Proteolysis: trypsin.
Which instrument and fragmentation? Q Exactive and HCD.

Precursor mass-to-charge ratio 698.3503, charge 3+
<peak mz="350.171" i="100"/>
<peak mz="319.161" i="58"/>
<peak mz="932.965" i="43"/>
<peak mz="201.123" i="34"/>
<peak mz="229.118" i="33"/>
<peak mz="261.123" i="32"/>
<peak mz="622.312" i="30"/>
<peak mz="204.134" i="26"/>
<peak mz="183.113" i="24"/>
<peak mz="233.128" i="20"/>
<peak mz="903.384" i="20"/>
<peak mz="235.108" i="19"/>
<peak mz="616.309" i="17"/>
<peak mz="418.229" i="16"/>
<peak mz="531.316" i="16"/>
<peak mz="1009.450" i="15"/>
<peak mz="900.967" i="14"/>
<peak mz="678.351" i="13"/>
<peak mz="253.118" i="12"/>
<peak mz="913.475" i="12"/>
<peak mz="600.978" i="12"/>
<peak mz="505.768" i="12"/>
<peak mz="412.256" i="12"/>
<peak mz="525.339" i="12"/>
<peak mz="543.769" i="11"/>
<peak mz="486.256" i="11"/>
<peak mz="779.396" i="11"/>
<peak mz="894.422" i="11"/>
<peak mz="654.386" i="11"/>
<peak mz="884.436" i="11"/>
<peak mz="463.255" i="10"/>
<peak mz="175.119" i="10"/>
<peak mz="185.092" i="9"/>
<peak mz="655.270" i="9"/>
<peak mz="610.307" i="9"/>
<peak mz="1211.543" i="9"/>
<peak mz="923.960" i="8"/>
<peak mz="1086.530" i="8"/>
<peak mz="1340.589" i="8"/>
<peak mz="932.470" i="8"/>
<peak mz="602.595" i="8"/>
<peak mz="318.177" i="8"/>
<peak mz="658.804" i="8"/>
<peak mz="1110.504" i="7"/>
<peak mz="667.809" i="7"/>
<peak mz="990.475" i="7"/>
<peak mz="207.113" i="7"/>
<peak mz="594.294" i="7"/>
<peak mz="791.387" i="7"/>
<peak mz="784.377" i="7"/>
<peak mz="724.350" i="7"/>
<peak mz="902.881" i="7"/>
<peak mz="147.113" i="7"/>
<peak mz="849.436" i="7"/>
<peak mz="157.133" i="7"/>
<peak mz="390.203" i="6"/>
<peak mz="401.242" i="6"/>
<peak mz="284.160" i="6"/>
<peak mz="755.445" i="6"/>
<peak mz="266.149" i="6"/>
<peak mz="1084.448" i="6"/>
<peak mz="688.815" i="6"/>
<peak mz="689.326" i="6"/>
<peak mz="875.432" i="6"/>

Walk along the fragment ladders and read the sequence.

Neutral mass 2092.029 Da (precursor m/z 698.3503, 3+).

y series, read from the C-terminus, starting from water plus a proton (19.018):
y1 147.113: +128.095 = K
y2 204.134: +57.021 = G
y3 319.161: +115.027 = maybe D
y4 418.229: +99.068 = V
y5 531.316: +113.087 = L/I
y6 678.351: +147.035 = M(+15.99)
y7 779.396: +101.045 = T
y8 894.422: +115.026 = D
y9 1009.450: +115.028 = D
y10 1110.504: +101.054 = T
y11 1211.543: +101.039 = T
y12 1340.589: +129.046 = E
Last y -> MH+ (whole peptide): 752.45 = a gap, not read here

So far the sequence reads [752.45 Da]ETTDDTM(ox)LV[115.027 Da]GK, with masses in place of the unread parts. Each L may be isoleucine.

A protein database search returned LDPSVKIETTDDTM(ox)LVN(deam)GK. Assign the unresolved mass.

The gap of 752.45 is LDPSVKI, calculated 752.443.
The gap of 115.027 is N(deam), calculated 115.027.
The peptide's calculated mass is 2092.025 Da.

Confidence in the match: secure, 98%
What each peak is: 319.161 = y3 | 932.965 = y17 2+ | 201.123 = a2 | 229.118 = b2 | 622.312 = y17 3+ | 204.134 = y2 | 418.229 = y4 | 531.316 = y5 | 1009.450 = y9 | 900.967 = y17-CH4SO 2+ | 678.351 = y6 | 412.256 = PSVK internal | 525.339 = PSVKI internal | 779.396 = y7 | 894.422 = y8 | 654.386 = PSVKIE internal | 884.436 = y16 2+ | 1211.543 = y11 | 923.960 = y17-H2O 2+ | 1340.589 = y12 | 1110.504 = y10 | 990.475 = y18 2+ | 791.387 = y14 2+ | 147.113 = y1 | 390.203 = y7 2+ | 284.160 = PSV internal | 266.149 = PSV-H2O internal | 875.432 = y16-H2O 2+